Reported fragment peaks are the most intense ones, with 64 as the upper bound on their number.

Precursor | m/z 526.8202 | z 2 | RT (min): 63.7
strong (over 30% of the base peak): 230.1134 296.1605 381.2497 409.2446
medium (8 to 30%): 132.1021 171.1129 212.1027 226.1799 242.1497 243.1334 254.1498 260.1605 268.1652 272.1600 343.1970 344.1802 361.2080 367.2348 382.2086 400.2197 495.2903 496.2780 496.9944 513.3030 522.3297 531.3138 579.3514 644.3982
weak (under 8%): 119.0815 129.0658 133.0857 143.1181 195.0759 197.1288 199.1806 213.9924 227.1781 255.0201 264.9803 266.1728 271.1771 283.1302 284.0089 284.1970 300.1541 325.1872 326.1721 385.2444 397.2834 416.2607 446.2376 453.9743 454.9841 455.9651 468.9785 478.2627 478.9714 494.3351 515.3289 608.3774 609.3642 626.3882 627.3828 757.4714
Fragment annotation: 132.1021: y1 +L | 260.1605: y2 +Q | 361.2080: y3 +T | 531.3138: y5 +GL | 644.3982: y6 +L | 296.1605: b3 +(pyro)-QAL | 409.2446: b4 +L | 522.3297: b5 +L | 579.3514: b6 +G | 242.1497: y2-H2O | 243.1334: y2-NH3 | 343.1970: y3-H2O | 344.1802: y3-NH3 | 513.3030: y5-H2O | 626.3882: y6-H2O | 268.1652: a3 | 381.2497: a4 | 494.3351: a5 | 143.1181: int LG-CO | 171.1129: int LG | 212.1027: int TQ-H2O | 230.1134: int TQ | 254.1498: int GLT-H2O | 272.1600: int GLT | 284.1970: int LLG | 385.2444: int LGLT | 397.2834: int LLLG | 400.2197: int GLTQ
Proposed peptides:
1. (pyro)-QALLLGLTQL: near certain, 99%
Mods: cyclisation to pyroglutamate on the N-terminus; Elemental formula: C49H85N11O14; Calculated monoisotopic mass: 1051.6277 Da; Protein's organism: Homo sapiens; Precursor neutral mass: 1051.626 Da; Order not shown by the fragments: Q1-L3

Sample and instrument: The specimen is from Homo sapiens. Fragmentation: HCD.